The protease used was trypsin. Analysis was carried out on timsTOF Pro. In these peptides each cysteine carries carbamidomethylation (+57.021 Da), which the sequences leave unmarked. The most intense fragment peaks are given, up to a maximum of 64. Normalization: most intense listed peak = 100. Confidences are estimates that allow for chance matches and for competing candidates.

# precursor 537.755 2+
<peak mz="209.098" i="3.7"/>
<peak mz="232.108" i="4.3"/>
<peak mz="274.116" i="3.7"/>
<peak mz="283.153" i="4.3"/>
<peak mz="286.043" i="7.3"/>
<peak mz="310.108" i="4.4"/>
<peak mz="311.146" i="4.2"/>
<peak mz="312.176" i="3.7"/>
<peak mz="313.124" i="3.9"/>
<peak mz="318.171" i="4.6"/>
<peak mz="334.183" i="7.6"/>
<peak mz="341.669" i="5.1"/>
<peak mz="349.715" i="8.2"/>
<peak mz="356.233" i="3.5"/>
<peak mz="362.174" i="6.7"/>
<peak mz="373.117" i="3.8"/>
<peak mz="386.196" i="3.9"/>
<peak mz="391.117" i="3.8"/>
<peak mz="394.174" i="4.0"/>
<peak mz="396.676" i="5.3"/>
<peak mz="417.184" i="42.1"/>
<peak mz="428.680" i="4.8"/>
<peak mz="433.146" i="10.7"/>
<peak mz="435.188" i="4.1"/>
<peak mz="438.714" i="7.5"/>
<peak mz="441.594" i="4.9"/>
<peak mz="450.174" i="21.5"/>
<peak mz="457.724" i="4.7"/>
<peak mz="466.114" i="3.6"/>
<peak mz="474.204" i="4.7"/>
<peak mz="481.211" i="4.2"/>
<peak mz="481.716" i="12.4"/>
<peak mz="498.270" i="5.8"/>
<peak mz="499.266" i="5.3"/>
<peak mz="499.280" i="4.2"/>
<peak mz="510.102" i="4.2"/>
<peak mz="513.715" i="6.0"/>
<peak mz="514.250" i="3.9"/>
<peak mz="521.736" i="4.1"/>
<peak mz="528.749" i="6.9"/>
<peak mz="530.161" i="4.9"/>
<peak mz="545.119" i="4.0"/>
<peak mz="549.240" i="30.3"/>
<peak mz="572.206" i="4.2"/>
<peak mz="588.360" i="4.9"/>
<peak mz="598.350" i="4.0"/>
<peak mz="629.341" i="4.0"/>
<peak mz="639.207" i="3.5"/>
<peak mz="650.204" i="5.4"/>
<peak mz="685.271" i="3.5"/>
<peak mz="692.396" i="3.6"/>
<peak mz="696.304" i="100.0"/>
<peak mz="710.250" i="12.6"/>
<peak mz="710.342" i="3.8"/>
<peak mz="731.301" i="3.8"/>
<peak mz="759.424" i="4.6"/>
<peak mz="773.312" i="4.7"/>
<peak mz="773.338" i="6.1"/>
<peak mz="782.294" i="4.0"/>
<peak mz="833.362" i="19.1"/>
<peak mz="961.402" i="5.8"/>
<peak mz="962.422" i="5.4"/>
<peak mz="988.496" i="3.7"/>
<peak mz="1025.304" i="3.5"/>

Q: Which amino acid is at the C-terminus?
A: That is arginine (R).

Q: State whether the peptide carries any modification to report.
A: No modification to report.

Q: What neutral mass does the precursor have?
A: (m/z − 1.00728) × 2 = 1073.495 Da.

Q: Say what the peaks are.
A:
m/z 209.098: int. AH
m/z 417.184: y6²⁺
m/z 433.146: y3-NH3
m/z 450.174: y3
m/z 481.211: y8²⁺
m/z 528.749: parent-H2O²⁺
m/z 549.240: y4
m/z 696.304: y5
m/z 833.362: y6

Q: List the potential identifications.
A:
1. LGAHFVCDR (confidence 99%)

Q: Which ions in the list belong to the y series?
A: y3, y4, y5, y6 and y8.

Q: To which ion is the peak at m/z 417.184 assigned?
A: That peak, m/z 417.184, is y6²⁺: the last 6 residues (HFVCDR), charge 2+.